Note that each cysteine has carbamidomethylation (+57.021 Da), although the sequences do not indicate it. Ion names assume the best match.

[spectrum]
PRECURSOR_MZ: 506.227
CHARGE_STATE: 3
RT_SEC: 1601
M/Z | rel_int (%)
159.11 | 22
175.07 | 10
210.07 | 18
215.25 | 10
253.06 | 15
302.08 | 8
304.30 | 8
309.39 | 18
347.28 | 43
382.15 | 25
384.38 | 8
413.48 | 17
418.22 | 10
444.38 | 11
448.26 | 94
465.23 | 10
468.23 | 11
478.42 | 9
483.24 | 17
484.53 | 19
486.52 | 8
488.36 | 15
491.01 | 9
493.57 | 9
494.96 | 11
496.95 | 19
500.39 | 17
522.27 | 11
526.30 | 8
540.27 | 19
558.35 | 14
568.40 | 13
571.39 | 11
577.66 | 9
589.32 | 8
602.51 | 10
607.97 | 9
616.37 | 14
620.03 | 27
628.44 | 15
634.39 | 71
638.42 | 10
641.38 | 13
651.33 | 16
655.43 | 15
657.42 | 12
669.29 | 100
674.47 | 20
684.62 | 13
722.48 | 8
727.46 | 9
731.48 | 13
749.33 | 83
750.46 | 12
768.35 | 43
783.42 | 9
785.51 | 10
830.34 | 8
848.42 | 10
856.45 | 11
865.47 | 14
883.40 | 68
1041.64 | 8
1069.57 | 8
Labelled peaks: 669.29 is b(6), 448.26 is y(4), 749.33 is y(6), 634.39 is y(5), 883.40 is b(8), 768.35 is b(7), 347.28 is y(3), 382.15 is b(3), 159.11 is imm. W, 540.27 is b(5), 500.39 is precursor-H2O³⁺, 483.24 is b(4), 253.06 is b(2), 616.37 is y(5)-H2O, 568.40 is y(10)²⁺, 750.46 is y(6) iso1, 468.23 is y(12)³⁺, 522.27 is b(5)-H2O, 848.42 is y(7), 175.07 is y(1), 465.23 is b(4)-H2O, 1069.57 is b(9), 526.30 is b(9)-H2O²⁺, 830.34 is y(7)-H2O
Suggested sequence: DHETGEVDWTATR
Confidence: high, 99%
Other contenders: none
Modifications: none
Explained intensity: 60%
Precursor neutral mass: 1515.659 Da

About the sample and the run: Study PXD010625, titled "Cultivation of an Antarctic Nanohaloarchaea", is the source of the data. Experimental condition: run type: fraction series; organism: Candidatus Nanohaloarchaeum antarcticus with Halorubrum lacusprofundi (enrichment co-culture); material: cells (whole cell protein extract); extract: SDS-PAGE gel slice, in-gel trypsin digest; fraction: gel slice 95-175 kDa. Enzyme used for proteolysis: trypsin. Measurements were performed with Orbitrap Fusion Lumos as the instrument. Expect fragment mass errors of up to 0.5 m/z.